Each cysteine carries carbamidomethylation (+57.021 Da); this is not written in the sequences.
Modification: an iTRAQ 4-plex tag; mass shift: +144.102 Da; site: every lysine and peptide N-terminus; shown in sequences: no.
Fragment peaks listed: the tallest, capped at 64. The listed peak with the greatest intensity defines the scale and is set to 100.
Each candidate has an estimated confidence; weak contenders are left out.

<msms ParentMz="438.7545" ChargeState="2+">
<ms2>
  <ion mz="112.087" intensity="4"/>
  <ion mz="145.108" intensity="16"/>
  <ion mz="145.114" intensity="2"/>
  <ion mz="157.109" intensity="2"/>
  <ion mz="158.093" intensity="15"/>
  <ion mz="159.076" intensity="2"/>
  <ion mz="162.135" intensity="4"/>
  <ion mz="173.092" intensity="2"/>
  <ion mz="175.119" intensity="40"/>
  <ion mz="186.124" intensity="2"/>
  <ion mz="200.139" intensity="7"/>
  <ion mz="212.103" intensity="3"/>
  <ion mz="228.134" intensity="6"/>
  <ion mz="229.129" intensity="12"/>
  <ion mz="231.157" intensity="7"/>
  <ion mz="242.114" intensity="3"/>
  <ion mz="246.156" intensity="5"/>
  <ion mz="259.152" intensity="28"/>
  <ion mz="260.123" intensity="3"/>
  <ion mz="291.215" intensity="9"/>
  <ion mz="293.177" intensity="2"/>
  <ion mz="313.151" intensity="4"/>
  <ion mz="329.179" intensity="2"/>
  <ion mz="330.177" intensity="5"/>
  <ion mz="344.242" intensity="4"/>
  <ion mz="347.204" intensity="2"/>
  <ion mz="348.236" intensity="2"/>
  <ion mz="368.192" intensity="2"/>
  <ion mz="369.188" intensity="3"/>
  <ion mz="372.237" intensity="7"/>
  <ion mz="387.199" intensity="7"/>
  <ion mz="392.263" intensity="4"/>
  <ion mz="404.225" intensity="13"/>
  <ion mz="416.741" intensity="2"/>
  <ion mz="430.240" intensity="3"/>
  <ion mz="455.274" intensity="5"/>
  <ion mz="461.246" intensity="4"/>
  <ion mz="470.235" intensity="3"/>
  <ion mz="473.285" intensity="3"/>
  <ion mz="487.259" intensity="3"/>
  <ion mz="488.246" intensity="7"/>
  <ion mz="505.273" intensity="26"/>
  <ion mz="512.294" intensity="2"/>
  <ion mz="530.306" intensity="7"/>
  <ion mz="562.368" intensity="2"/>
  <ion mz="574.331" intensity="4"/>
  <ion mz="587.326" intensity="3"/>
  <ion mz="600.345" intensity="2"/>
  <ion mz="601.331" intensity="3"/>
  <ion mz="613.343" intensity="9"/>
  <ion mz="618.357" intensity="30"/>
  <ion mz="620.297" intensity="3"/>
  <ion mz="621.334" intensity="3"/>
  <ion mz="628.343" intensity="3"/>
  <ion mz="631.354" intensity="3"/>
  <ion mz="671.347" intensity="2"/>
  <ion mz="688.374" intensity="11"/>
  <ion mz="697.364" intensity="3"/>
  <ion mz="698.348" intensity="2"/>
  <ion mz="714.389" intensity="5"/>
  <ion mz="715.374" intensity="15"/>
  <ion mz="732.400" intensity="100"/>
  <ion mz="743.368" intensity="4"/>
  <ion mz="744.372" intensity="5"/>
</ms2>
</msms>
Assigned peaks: 175.119: y1, 246.156: y2, 347.204: y3, 404.225: y4, 505.273: y5, 618.357: y6, 259.152: b1, 372.237: b2, 473.285: b3, 530.306: b4, 631.354: b5, 157.109: y1-18, 158.093: y1-17, 229.129: y2-17, 330.177: y3-17, 387.199: y4-17, 487.259: y5-18, 488.246: y5-17, 600.345: y6-18, 601.331: y6-17, 455.274: b3-18, 512.294: b4-18, 613.343: b5-18, 231.157: a1, 344.242: a2, 430.240: precursor-17^2, 159.076: int TG, 173.092: int TA, 242.114: int TGT-18, 260.123: int TGT, 112.087: R-17 immonium, 145.108: intact tag
Suggested sequence: NLTGTAR 99%
Formula: C33[13C]3H65N12[15N]O12
Error: -0.2 ppm
Intensity explained: 55%
Backbone bonds with an ion: 6 of 6
Neutral mass: 875.494 Da

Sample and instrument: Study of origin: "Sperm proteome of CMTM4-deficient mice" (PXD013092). Taxon: Mus musculus. The sample was digested using trypsin. The spectra were recorded on Q Exactive.